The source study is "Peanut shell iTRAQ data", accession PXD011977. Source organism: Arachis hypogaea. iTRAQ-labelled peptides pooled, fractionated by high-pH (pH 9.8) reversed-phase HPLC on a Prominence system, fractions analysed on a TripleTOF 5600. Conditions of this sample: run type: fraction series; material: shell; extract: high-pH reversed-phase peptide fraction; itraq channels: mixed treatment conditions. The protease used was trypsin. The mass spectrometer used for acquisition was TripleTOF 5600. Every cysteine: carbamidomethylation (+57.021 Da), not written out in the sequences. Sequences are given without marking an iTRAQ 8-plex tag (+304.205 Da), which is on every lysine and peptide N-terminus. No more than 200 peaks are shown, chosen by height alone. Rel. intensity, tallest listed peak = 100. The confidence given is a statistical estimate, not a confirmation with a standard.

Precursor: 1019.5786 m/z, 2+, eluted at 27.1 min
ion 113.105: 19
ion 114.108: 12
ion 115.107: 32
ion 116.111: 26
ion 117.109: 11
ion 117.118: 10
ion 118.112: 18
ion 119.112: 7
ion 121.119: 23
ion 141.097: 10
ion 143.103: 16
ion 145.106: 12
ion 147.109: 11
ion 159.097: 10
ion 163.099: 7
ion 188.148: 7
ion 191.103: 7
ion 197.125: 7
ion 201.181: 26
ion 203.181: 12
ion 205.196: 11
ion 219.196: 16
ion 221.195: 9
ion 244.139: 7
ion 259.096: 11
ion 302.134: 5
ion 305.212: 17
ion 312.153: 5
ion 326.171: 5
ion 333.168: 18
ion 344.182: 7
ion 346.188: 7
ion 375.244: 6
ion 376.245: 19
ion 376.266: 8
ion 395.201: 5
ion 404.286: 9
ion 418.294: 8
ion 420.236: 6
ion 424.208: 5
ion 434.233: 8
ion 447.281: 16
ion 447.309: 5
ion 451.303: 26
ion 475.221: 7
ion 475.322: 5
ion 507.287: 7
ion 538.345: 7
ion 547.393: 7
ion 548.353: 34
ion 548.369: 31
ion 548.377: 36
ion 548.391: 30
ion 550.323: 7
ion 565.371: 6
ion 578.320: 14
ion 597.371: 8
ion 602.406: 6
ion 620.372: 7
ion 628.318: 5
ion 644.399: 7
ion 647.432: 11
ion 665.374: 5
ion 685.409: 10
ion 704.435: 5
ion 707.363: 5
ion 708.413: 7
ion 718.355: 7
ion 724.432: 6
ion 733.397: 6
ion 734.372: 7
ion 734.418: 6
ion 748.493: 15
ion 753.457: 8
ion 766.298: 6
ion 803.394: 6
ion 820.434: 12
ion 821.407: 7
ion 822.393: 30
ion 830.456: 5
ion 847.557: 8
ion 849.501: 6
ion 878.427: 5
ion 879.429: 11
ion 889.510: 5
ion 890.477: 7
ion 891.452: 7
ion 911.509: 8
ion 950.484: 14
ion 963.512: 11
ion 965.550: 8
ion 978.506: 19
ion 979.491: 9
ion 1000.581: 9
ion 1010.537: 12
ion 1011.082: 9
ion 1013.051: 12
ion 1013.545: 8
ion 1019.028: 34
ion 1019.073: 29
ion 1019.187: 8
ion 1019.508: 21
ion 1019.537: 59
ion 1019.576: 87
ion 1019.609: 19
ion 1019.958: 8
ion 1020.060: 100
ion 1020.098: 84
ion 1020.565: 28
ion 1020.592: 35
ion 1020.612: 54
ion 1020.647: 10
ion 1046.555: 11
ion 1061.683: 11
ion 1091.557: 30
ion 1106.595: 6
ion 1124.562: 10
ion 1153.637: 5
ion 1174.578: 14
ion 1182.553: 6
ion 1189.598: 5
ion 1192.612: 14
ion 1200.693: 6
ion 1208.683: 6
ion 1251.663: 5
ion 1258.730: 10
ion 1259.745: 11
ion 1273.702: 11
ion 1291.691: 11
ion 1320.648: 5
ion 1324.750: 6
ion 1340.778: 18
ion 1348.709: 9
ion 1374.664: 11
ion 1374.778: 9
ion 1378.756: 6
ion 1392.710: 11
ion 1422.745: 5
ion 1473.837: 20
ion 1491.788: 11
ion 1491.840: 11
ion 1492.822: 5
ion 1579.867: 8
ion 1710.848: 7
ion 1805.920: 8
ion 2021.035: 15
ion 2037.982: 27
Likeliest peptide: AAMENGVLTVTVPK (confidence 90%)
Calculated monoisotopic mass: 2037.1754 Da
Precursor error: -16.0 ppm
Explained intensity: 17%
Cleavages seen: 11 of 13
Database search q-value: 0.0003
Observed mass: 2037.143 Da
Order not shown by the fragments: L8-T9, P13-K14
Explained peaks:
113.11: reporter ion
114.11: reporter ion
115.11: reporter ion
116.11: reporter ion
117.11: reporter ion
117.12: reporter ion
118.11: reporter ion
119.11: reporter ion
121.12: reporter ion
305.21: intact tag
376.25: b1
447.28: b2
548.37: y2
550.32: a3
578.32: b3
647.43: y3
707.36: b4
748.49: y4
803.39: b5-H2O
821.41: b5
847.56: y5
878.43: b6
1011.08: p-NH3++
1061.68: y7
1174.58: b9-NH3